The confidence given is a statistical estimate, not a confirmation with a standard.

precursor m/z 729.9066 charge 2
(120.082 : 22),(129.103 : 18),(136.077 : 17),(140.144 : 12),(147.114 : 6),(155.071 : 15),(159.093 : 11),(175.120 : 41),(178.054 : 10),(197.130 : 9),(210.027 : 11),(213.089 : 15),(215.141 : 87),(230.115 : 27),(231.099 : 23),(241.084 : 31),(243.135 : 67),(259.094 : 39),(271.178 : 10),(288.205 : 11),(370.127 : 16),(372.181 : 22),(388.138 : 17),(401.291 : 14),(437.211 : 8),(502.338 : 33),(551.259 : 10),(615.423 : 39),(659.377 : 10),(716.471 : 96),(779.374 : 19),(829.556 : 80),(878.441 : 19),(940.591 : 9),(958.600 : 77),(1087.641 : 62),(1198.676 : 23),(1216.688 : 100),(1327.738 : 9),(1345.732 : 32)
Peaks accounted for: y1 (175.120); y2 (288.205); y3 (401.291); y4 (502.338); y5 (615.423); y6 (716.471); y7 (829.556); y8 (958.600); y9 (1087.641); y10 (1216.688); y11 (1345.732); b2 (243.135); b3 (372.181); y2-17 (271.178); y8-18 (940.591); y10-18 (1198.676); a2 (215.141); int EE-28 (231.099); int EE-18 (241.084); int EE (259.094); int EEE-18 (370.127); int EEE (388.138)
Sequences that fit:
1. IEEEELTLTILR, probability 99%
Chemical formula: C64H111N15O23
Monoisotopic mass: 1457.7977 Da
Error: +0.6 ppm
Bonds covered: 11 of 11
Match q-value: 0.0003
Measured neutral mass: 1457.799 Da

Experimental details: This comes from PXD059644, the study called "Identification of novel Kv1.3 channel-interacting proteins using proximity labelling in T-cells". Sample: Homo sapiens. Recorded for this sample: strain: Jurkat clone E6-1; material: cells; medium: RPMI-1640 with 10% FBS. Proteolytic enzyme: trypsin. Mass spectrometer used: Q Exactive. Fragments with a clear isotope pattern were recalculated as singly charged ions.